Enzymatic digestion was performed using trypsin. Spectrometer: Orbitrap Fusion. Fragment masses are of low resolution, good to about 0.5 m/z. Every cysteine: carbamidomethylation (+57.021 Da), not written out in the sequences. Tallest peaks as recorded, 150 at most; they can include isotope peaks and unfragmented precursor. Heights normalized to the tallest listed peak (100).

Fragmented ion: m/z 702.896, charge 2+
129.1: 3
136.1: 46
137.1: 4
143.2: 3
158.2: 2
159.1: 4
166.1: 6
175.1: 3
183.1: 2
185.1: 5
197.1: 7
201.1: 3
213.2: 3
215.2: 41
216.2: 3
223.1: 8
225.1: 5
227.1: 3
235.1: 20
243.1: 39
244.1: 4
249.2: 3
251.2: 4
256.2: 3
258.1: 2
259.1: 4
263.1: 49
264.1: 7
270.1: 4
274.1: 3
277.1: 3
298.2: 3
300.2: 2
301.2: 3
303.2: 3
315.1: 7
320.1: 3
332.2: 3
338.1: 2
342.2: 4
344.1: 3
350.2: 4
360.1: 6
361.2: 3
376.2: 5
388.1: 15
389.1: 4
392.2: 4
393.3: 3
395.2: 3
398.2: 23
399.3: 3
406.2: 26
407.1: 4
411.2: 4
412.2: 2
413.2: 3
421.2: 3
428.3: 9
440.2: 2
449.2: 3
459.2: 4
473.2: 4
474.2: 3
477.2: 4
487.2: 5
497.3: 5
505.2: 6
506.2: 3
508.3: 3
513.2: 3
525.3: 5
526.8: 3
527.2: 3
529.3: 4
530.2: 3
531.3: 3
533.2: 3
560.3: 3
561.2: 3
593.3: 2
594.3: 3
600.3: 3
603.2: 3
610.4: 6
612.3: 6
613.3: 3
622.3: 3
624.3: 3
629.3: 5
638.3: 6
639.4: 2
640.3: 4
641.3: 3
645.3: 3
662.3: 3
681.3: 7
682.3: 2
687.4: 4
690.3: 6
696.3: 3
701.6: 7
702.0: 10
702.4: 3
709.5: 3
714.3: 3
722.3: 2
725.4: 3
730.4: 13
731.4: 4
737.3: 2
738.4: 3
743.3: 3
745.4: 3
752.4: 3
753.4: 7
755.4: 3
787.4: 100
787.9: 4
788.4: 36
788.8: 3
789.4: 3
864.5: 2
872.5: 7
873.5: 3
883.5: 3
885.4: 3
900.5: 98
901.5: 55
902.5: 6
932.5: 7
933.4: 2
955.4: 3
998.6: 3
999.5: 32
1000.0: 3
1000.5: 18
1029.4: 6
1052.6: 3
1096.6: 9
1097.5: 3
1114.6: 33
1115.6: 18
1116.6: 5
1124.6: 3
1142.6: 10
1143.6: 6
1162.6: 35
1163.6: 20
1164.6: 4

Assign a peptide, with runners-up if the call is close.
EIYVLGTRPIPF - confident

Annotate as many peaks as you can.
136.1	immonium Y
166.1	y1
215.2	a2
225.1	b2-H2O
243.1	b2
263.1	y2
376.2	y3
388.1	b3-H2O
389.1	b3-H2O isotope
406.2	b3
407.1	b3 isotope
473.2	y4
477.2	a4
505.2	b4
600.3	b5-H2O
629.3	y5
730.4	y6
731.4	y6 isotope
787.4	y7
883.5	y8-NH3
900.5	y8
901.5	y8 isotope
932.5	b8
933.4	b8 isotope
999.5	y9
1142.6	b10
1143.6	b10 isotope
1162.6	y10
1163.6	y10 isotope